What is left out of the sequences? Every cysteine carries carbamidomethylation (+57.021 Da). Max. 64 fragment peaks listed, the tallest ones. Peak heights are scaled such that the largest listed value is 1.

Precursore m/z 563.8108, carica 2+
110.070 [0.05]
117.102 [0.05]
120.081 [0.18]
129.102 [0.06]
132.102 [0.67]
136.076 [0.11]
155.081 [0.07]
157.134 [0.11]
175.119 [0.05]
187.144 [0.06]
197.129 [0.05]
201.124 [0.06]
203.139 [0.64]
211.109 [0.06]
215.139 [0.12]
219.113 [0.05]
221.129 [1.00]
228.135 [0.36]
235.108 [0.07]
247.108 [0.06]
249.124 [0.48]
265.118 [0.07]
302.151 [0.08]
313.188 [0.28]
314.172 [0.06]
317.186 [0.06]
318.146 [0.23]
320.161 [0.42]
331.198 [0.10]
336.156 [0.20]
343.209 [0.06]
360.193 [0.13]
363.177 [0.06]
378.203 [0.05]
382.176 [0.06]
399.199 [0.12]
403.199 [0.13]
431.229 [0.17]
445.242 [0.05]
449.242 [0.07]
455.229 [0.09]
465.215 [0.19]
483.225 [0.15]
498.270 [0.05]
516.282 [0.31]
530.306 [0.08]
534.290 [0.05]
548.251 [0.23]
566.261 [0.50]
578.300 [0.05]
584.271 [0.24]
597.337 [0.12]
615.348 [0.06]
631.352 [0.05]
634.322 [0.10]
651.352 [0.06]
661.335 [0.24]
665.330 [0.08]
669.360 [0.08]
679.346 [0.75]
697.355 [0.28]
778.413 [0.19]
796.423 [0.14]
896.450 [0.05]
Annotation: a2 at 221.129 | b6-H2O at 679.346 | y1 at 132.102 | y2 at 203.139 | b5-H2O at 566.261 | b2 at 249.124 | b3 at 320.161 | int. VQ at 228.135 | y3-H2O at 313.188 | b6 at 697.355 | b5 at 584.271 | int. AYT-H2O at 318.146 | int. AYT at 336.156 | b7-H2O at 778.413 | b4-H2O at 465.215 | Imm-F at 120.081 | b4 at 483.225 | b7 at 796.423 | int. YTI-H2O at 360.193 | int. TI at 215.139 | Imm-Y at 136.076 | y3 at 331.198 | a4 at 455.229 | b3-H2O at 302.151 | a6 at 669.360 | int. AY at 235.108 | int. AYTI at 449.242 | int. YT at 265.118 | int. TI-CO at 187.144 | y3-NH3 at 314.172 | int. FAY at 382.176 | int. YT-H2O at 247.108 | int. TI-H2O at 197.129 | int. YTI at 378.203 | int. FA at 219.113
Peptide call: TFAYTIVQAL
Certainty: 0.99
Modified residues: none
Mass error: +0.0 ppm
Matched intensity: 75%
Backbone bonds with an ion: 8 of 9
Protein match: Cytosol aminopeptidase (g.25466, A0A1B6F785)

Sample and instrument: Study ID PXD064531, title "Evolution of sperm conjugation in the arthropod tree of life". Conditions of this sample: organism: Cuerna striata; material: spermatostyles (pooled from several males); extract: SDS-PAGE gel slice, in-gel tryptic digest; fraction: gel slice 2. For digestion, trypsin was used. Recorded on Orbitrap Fusion Lumos.